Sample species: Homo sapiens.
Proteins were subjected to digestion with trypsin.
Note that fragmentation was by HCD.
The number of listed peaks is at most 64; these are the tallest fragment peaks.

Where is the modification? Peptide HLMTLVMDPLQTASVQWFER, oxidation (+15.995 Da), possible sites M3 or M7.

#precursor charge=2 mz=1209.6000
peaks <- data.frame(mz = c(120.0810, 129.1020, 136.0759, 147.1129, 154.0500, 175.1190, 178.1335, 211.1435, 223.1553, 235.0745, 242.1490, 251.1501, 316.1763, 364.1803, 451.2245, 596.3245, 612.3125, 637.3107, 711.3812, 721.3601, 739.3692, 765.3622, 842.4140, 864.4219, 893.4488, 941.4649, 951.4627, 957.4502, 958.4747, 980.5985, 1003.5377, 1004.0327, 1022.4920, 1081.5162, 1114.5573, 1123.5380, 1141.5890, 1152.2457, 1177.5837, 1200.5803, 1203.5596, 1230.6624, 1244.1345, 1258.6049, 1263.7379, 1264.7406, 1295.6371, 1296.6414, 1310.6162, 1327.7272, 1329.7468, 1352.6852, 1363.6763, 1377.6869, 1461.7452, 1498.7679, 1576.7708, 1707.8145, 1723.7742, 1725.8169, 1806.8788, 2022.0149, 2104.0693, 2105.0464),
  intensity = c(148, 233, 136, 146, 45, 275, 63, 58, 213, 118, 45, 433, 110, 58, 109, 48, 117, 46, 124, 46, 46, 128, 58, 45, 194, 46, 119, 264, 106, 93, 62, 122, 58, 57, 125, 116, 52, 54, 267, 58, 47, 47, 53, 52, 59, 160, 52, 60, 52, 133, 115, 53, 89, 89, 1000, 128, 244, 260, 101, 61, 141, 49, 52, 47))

Fits M3, not M7: b6 at 711.3812, y14 at 1707.8145 and y15 at 1806.8788. The site of modification is M3; the peptide is HLM(+15.99)TLVMDPLQTASVQWFER.

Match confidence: high
Marked peaks:
120.0810: imm(F)
175.1190: y1
211.1435: int(PL)
223.1553: a2
242.1490: int(LQ)
251.1501: b2
451.2245: y3
612.3125: b5
637.3107: y4
711.3812: b6
765.3622: y5
842.4140: b7
864.4219: y6
893.4488: b8-CH4SO
951.4627: y7
957.4502: b8
1022.4920: y8
1123.5380: y9
1200.5803: precursor-H2O++
1295.6371: b11
1296.6414: b11 isotope
1461.7452: y12
1576.7708: y13
1707.8145: y14
1806.8788: y15